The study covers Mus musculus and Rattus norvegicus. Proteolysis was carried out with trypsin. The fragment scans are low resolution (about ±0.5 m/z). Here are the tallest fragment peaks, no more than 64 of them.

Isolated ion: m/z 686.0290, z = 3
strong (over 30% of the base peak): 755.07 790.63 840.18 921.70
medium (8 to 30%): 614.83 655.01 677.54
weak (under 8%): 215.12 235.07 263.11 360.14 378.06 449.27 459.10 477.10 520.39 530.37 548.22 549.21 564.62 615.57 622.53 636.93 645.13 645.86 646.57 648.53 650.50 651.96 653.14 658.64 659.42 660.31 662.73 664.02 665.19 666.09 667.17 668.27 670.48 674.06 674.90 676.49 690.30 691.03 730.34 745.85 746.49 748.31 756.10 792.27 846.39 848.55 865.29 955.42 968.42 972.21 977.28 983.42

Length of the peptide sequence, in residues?
19 residues long.

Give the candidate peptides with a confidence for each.
LTYVAEAPDLTQGLSNVHK [99%]

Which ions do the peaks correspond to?
360.14 [b3-H2O+], 449.27 [a4+], 477.10 [b4+], 530.37 [b5-H2O+], 548.22 [b5+], 549.21 [b5+ 13C], 614.83 [y17+++], 645.86 [y12-H2O++], 655.01 [y12++], 677.54 [b6+], 730.34 [b7-H2O+], 745.85 [y14-H2O++], 755.07 [y14++], 790.63 [y15++], 840.18 [y16++], 865.29 [y8-NH3+], 921.70 [y17++], 972.21 [y18++]